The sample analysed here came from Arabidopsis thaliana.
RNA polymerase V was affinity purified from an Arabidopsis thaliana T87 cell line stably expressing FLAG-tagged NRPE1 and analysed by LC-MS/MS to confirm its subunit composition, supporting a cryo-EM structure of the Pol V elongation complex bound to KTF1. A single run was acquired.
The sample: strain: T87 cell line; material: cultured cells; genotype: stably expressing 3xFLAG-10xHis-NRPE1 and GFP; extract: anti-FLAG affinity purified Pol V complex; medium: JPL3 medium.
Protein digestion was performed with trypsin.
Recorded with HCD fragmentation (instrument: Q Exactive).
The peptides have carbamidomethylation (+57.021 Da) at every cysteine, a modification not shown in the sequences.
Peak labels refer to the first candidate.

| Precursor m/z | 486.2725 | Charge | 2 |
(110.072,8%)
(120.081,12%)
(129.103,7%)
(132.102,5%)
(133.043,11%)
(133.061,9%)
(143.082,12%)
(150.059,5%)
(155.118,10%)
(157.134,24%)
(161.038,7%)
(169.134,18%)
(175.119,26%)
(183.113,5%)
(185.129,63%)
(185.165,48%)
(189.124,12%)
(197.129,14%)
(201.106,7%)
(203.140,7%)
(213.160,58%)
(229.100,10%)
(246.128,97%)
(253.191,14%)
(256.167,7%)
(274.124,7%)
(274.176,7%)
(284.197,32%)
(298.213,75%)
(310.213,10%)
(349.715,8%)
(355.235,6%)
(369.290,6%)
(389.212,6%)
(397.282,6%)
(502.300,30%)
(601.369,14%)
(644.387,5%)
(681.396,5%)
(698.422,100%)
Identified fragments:
mz,ion
175.119,y1 +R
389.212,y3 +VD
502.300,y4 +L
601.369,y5 +V
698.422,y6 +P
349.715,y6(2+)
274.124,b2 +CL
681.396,y6-17
133.043,a1
246.128,a2
310.213,LPV internal
Rank 1: CLPVLVDR (confidence 0.99)
Elemental formula: C42H74N12O12S; Error: +3.6 ppm; Share of listed intensity explained: 39%; Neutral mass: 970.530 Da